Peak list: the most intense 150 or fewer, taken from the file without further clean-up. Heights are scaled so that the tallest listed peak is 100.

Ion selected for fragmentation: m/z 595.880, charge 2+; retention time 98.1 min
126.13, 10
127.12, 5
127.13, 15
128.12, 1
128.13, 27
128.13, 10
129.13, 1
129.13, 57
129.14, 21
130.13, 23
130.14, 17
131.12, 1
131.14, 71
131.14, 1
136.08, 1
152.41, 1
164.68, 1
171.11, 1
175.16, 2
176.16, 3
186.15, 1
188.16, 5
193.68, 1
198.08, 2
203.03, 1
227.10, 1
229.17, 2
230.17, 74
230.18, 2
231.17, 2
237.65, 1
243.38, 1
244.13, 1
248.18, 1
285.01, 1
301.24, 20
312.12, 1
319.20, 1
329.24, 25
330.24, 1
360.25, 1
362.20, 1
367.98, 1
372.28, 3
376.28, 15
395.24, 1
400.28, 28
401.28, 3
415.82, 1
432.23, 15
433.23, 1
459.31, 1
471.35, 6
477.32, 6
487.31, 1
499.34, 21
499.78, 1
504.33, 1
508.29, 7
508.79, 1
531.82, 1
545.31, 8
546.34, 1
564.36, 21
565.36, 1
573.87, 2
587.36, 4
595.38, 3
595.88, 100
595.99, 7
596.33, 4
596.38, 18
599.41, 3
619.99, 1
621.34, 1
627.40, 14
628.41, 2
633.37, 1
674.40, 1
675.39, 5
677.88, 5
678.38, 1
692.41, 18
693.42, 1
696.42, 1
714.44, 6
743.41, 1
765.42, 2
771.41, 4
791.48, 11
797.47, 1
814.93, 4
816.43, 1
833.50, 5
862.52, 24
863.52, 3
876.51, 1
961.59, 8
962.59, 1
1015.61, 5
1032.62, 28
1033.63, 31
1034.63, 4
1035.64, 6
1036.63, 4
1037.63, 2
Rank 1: [+229.1629]-VAVQSTK[+229.1629] [99%]
Mods: a TMT 6/10/11-plex tag on the N-terminus and a TMT 6/10/11-plex tag on K7 | Molecular formula: C47[13C]8H97N11[15N]2O15 | Monoisotopic mass: 1189.7436 Da | Protein: Delta(3,5)-Delta(2,4)-dienoyl-CoA isomerase, mitochondrial (ECH1, Q13011) | Residues: 270-276 | Termini: one end was not made by the enzyme | Order not shown by the fragments: none
Fragment ions: {"595.88": "prec^2", "230.17": "whole tag", "131.14": "reporter", "129.13": "reporter", "400.28": "b2", "128.13": "reporter", "329.24": "b1", "862.52": "y6", "130.13": "reporter", "129.14": "reporter", "564.36": "y3", "499.34": "b3", "301.24": "a1", "692.41": "y4", "596.38": "prec^2+i", "130.14": "reporter", "127.13": "reporter", "376.28": "y1", "627.40": "b4", "791.48": "y5", "128.13": "reporter", "126.13": "reporter", "477.32": "y2", "471.35": "a3", "714.44": "b5", "127.12": "reporter", "675.39": "y4-NH3", "587.36": "prec-NH3^2", "863.52": "y6+i", "372.28": "a2", "599.41": "a4", "401.28": "b2+i", "231.17": "whole tag+i", "628.41": "b4+i", "693.42": "y4+i", "674.40": "y4-H2O", "128.12": "reporter", "129.13": "reporter", "797.47": "b6-H2O", "696.42": "b5-H2O", "171.11": "internal AV", "330.24": "b1+i", "546.34": "y3-H2O", "459.31": "y2-H2O", "565.36": "y3+i", "131.14": "reporter"}

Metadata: The sample under study is from Homo sapiens. Proteins were cut into peptides with trypsin. These are HCD spectra acquired on Q Exactive.